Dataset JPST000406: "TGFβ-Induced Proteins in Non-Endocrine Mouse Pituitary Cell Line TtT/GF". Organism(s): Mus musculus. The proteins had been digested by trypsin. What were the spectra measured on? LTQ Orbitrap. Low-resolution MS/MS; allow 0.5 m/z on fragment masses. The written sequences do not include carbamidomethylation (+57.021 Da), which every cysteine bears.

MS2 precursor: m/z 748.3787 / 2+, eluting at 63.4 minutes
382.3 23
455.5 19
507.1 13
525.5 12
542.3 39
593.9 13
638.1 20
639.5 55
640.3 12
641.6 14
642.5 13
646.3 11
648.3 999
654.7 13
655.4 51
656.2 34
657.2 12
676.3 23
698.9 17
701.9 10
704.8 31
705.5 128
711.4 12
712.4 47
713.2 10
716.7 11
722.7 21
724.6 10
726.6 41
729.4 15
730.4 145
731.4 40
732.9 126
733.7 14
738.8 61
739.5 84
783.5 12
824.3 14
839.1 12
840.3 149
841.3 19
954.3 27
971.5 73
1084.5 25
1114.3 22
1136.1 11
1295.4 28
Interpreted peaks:
- y4, 382.3
- y5, 542.3
- y12++, 648.3
- y6, 655.4
- p-H2O++, 739.5
- y8, 840.3
- y9, 971.5
- y10, 1084.5
- b10, 1114.3
- y12, 1295.4
Interpretation: VTPNLMGQLCGSGR[Label:13C(6)] (99%)
Formula: C54[13C]6H104N20O20S2
Theoretical neutral mass: 1494.7378 Da
Share of listed intensity explained: 58%
Backbone bonds with an ion: 7 of 13
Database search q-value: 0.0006
Precursor neutral mass: 1494.743 Da
Order not shown by the fragments: V1-T2, P3-N4, G7-Q8, G11-R14